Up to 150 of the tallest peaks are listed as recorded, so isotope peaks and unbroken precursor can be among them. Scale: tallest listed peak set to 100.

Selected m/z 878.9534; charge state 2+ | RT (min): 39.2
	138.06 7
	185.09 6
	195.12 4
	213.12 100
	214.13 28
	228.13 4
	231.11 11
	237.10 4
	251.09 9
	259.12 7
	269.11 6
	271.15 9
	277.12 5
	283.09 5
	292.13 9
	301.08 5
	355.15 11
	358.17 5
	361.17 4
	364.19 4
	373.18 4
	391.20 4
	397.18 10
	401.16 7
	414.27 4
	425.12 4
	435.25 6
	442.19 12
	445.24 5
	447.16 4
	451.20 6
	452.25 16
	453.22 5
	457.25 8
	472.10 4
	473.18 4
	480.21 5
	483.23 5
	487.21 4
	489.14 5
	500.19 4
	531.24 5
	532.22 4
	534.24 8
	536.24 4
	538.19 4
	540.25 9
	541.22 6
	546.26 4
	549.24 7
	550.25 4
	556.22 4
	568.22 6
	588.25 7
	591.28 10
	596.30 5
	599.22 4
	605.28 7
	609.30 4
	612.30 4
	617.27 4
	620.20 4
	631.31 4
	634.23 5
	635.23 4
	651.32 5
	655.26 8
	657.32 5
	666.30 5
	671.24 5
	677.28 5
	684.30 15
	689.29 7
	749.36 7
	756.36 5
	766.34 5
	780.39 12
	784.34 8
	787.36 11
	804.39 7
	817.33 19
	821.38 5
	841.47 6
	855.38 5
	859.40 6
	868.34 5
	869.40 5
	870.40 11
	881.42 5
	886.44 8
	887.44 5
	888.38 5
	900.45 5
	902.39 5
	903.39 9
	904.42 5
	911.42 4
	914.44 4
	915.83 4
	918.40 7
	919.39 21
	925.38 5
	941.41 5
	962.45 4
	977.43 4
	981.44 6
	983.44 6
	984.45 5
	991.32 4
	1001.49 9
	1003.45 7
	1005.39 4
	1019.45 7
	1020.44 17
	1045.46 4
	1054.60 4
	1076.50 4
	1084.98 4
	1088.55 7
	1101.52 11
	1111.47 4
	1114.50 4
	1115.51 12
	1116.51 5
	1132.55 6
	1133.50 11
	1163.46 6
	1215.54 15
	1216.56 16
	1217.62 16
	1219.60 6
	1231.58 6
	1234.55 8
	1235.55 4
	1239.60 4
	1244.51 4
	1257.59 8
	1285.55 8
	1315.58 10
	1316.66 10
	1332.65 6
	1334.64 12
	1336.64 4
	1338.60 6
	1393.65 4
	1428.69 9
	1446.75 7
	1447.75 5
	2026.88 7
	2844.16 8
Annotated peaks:
  213.12 y2
  214.13 y2 isotope
  817.33 b7
  1216.56 b11-NH3
  1215.54 b11-H2O
  1115.51 b10-NH3
  1315.58 b12-NH3
  1428.69 b13-NH3
  292.13 b3-H2O
  1019.45 b9
  918.40 b8
  549.24 b5-H2O
  1332.65 b12
  1132.55 b10
  1116.51 b10-NH3 isotope
  550.25 b5-H2O isotope
  1114.50 b10-H2O
Proposed sequence: DPPQESYTTITVLVPP
Match confidence: highly likely, 90%
PTMs: none; Monoisotopic mass: 1755.8931 Da; Explained intensity: 24%; Cleavages seen: 6 of 15; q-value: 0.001; Protein's organism: Homo sapiens; Measured neutral mass: 1755.892 Da; Order taken from the database: D1-Y7, T11-V12, L13-V14

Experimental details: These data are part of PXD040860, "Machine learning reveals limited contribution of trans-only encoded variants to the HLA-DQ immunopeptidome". Organism of origin: Homo sapiens. Sample details: run type: fraction series; strain: IHW09052; material: HLA-homozygous B lymphoblastoid cells; medium: RPMI with 15% fetal bovine serum and sodium pyruvate; extract: HLA-DQ-bound peptides (SPVL3 antibody affinity eluate); fraction: RP-HPLC fraction 24. Prep note: protease digestion skipped. These spectra were measured on TripleTOF 5600.